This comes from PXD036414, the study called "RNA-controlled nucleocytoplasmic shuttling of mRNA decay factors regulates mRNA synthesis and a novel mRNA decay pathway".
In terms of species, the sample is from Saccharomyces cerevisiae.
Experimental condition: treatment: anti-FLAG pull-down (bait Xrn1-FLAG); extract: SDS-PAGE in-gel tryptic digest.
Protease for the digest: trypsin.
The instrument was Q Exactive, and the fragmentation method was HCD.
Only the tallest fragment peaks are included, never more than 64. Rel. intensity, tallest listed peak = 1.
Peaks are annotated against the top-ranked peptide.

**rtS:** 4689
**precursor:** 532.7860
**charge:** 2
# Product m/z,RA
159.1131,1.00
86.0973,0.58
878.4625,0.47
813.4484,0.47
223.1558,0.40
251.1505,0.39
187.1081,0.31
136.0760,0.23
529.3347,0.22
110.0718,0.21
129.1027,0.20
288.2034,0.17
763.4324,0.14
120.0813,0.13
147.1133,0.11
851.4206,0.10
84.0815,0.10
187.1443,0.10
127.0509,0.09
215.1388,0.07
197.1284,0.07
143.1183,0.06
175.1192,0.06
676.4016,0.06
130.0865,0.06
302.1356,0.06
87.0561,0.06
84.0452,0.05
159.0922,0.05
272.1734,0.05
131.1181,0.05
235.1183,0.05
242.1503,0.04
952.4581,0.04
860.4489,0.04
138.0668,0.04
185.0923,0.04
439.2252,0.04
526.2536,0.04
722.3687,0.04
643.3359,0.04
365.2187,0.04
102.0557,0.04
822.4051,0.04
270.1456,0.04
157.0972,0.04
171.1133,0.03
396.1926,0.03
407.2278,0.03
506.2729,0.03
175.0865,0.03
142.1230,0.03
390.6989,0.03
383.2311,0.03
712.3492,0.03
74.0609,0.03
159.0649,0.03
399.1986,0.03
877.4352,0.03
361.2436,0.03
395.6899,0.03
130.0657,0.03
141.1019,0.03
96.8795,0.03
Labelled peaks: y1+ +K 147.1133; y3+ +TL 361.2436; y5+ +PA 529.3347; y6+ +F 676.4016; y7+ +S 763.4324; y8+ +D 878.4625; b2+ +SV 187.1081; b3+ +D 302.1356; y1-H2O+ 129.1027; y1-NH3+ 130.0865; y8-H2O+ 860.4489; a2+ 159.1131; int TL-CO 187.1443; int TL-H2O 197.1284; int TL 215.1388; int PAT 270.1456; int PATL 383.2311; Imm-T 74.0609; Imm-K-NH3 84.0815; Imm-L/I 86.0973; Imm-F 120.0813
Match: SVDSFPATLK, high
Modifications: none
Molecular formula: C48H77N11O16
Share of listed intensity explained: 53%
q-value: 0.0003
Neutral mass: 1063.557 Da
Residues whose order the peaks leave open: S1-V2, P6-A7, T8-L9